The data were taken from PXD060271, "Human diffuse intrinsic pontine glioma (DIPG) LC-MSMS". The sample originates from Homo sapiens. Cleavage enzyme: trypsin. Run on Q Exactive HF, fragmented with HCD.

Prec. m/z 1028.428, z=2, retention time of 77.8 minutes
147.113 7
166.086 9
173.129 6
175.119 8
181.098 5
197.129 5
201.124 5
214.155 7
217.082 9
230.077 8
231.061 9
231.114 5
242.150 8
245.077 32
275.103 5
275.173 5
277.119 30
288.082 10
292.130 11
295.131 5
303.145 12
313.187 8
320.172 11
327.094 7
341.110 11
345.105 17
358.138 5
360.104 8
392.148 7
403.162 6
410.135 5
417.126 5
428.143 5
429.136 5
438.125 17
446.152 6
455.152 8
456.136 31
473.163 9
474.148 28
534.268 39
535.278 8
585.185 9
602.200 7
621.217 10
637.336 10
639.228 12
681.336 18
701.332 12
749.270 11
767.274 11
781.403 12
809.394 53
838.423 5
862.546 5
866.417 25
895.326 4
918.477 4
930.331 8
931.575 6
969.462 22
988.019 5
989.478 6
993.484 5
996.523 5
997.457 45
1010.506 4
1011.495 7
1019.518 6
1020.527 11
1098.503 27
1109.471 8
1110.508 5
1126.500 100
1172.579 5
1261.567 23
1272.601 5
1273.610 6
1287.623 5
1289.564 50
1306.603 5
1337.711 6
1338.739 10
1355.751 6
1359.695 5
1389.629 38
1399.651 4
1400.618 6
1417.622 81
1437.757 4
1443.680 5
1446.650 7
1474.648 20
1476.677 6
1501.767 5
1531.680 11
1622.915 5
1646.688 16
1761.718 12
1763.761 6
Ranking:
1. YRVDFQGMEYQGGDDEF: 0.99
PTMs: none
Theoretical neutral mass: 2054.8316 Da
Matched intensity: 64%
Precursor neutral mass: 2054.841 Da
Termini: one end was not made by the enzyme
Stretches of unproven order: Y1-R2, V3-D4, G13-D14
Fragment assignments:
mz,ion
1126.500,b(9)
1417.622,b(11)
809.394,b(6)
1289.564,b(10)
997.457,b(8)
534.268,b(4)
1389.629,a(11)
245.077,internal DE
277.119,y(2)-H2O
1098.503,a(9)
866.417,b(7)
1261.567,a(10)
969.462,a(8)
1474.648,b(12)
681.336,b(5)
345.105,internal GGDD
1646.688,b(14)
303.145,b(2)-NH3
1761.718,b(15)
639.228,y(6)
781.403,a(6)
320.172,b(2)
292.130,internal YQ
749.270,y(7)-H2O
621.217,y(6)-H2O
288.082,internal GDD
217.082,internal DE-CO
231.061,internal DD
166.086,y(1)
230.077,internal GGD
1109.471,b(9)-NH3
360.104,internal DDE
1446.650,a(12)
392.148,y(3)-H2O
417.126,internal GDDE
358.138,internal QGGD
295.131,y(2)
838.423,a(7)